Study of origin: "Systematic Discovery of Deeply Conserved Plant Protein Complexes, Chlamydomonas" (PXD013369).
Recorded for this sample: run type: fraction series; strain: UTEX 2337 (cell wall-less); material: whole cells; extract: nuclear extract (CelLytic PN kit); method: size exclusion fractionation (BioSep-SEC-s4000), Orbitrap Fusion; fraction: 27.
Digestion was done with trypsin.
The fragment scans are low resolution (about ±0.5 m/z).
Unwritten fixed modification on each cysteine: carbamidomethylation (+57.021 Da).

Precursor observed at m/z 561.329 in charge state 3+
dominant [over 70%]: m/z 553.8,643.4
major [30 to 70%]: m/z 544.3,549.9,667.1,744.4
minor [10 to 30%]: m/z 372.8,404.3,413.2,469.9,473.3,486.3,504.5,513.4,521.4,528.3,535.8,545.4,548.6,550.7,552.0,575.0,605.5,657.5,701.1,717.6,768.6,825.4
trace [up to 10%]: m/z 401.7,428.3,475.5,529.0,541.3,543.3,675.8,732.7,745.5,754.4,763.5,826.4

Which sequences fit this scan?
RPSGSAPTAISLAGLRK, 0.99

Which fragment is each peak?
y7(2+): 372.8
b9(2+): 413.2
b10(2+): 469.9
y4: 473.3
b11(2+): 513.4
a6: 528.3
y5: 544.3
y5 isotope: 545.4
b13(2+): 605.5
y13(2+): 643.4
y6: 657.5
y7: 744.4
y7 isotope: 745.5
b8 or y16-H2O(2+): 754.4
y16(2+): 763.5
b16(2+): 768.6
b9: 825.4
b9 isotope: 826.4

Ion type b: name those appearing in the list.
b9, b10, b11, b13 and b16.